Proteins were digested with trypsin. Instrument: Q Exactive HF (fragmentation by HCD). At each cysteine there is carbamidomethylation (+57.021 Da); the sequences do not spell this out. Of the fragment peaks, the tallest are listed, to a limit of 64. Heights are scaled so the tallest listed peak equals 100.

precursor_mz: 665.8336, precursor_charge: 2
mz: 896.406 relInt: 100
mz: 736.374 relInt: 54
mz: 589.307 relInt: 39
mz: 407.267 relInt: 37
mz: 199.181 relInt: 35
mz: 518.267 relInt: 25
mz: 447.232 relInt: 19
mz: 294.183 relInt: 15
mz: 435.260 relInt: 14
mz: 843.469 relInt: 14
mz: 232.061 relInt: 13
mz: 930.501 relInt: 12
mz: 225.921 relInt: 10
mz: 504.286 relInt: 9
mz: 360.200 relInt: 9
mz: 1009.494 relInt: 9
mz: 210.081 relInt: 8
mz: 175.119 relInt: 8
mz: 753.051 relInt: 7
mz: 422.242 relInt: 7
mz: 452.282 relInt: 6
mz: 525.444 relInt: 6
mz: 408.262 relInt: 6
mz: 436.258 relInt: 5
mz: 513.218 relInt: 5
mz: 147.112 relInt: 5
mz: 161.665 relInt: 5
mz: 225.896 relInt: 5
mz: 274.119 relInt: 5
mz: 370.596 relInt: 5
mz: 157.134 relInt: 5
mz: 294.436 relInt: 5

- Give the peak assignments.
  175.119 y1; 294.183 a3; 360.200 y4; 407.267 a4; 435.260 b4; 447.232 y5; 518.267 y6; 589.307 y7; 736.374 y8; 896.406 y9; 1009.494 y10

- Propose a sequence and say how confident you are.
  (pyro)-QPLICFAASGGAR [confident, 99%]

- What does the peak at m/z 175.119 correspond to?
  The signal at m/z 175.119 is annotated y1: the last residue (R), charge 1+.

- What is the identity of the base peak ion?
  m/z 896.406 corresponds to y9, i.e. the last 9 residues (CFAASGGAR), charge 1+.

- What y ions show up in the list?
  y1, y4, y5, y6, y7, y8, y9 and y10.